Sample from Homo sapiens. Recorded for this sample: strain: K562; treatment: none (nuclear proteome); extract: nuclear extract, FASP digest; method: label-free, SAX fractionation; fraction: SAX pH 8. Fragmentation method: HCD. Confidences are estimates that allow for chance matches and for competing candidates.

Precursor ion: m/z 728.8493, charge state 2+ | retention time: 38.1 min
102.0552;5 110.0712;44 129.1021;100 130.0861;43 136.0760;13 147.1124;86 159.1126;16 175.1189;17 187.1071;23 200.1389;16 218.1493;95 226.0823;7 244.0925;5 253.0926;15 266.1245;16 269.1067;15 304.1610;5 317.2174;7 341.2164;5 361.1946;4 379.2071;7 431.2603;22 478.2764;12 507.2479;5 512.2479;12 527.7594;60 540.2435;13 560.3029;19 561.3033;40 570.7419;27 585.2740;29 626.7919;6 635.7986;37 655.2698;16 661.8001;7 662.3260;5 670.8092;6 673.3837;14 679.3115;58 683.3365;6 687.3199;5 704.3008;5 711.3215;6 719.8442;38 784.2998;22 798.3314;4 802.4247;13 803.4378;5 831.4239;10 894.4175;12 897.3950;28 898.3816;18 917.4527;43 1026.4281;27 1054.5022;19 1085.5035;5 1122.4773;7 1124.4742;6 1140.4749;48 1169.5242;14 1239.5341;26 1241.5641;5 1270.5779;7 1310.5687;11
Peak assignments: y1 (147.1124); y2 (218.1493); y3 (317.2174); y4 (431.2603); y5 (560.3029); y6 (673.3837); y7 (802.4247); y8 (917.4527); y9 (1054.5022); y9^2+ (527.7594); y10 (1169.5242); y10^2+ (585.2740); y11 (1270.5779); y11^2+ (635.7986); y12^2+ (679.3115); b2 (187.1071); b5 (540.2435); b6 (655.2698); b7 (784.2998); b8 (897.3950); b9 (1026.4281); b10 (1140.4749); b10^2+ (570.7419); b11 (1239.5341); b12 (1310.5687); y1-18 (129.1021); y1-17 (130.0861); y2-18 (200.1389); y11-18^2+ (626.7919); y12-17^2+ (670.8092); b10-18 (1122.4773); a2 (159.1126); a5 (512.2479); precursor-18^2+ (719.8442); internal EN-18 (226.0823); internal EN (244.0925); internal DH (253.0926); E immonium (102.0552); H immonium (110.0712)
Suggested sequence: VSTDHDEIENVAK - near certain
Mods: none | Elemental formula: C60H97N17O25 | Error: -0.1 ppm | Bonds covered: 12 of 12 | Measured neutral mass: 1455.684 Da | Order not shown by the fragments: none